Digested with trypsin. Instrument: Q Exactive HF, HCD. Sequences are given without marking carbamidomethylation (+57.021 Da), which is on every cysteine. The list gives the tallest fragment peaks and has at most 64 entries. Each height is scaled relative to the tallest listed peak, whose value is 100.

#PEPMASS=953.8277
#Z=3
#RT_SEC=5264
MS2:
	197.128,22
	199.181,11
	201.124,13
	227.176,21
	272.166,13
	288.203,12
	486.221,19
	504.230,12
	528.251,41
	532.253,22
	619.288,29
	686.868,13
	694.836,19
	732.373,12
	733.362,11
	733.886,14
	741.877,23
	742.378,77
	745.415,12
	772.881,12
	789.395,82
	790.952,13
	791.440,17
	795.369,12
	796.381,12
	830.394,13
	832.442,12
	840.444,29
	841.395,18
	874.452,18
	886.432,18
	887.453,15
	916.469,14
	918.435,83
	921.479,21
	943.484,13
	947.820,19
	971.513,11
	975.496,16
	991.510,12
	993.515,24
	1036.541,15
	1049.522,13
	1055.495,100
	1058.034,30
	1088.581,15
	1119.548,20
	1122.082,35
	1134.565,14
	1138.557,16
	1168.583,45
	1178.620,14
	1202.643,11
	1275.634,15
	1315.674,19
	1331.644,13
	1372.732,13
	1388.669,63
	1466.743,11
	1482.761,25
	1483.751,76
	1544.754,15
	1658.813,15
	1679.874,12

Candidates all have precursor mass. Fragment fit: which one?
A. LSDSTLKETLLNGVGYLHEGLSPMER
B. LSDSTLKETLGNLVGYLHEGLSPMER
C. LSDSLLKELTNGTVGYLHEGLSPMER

A

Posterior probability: 0.99
Peak labels:
- 1055.495: y9
- 918.435: y8
- 789.395: y7
- 1388.669: y12
- 1168.583: y10
- 528.251: y9 2+
- 1122.082: y20 2+
- 1058.034: y19 2+
- 619.288: y5
- 993.515: y18 2+
- 532.253: y4
- 227.176: internal LL
- 947.820: precursor-H2O 3+
- 694.836: y12 2+
- 486.221: b5-H2O
- 874.452: b8
- 975.496: b9
- 1088.581: b10
- 1658.813: y15
- 1544.754: y14
- 1178.620: y21 2+
- 201.124: b2
- 1331.644: y11
- 686.868: b13 2+
- 1049.522: y19-NH3 2+
- 1372.732: b13
- 772.881: y14 2+
- 732.373: y6
- 745.415: b7
- 504.230: b5
- 199.181: internal LL-CO
- 971.513: b18 2+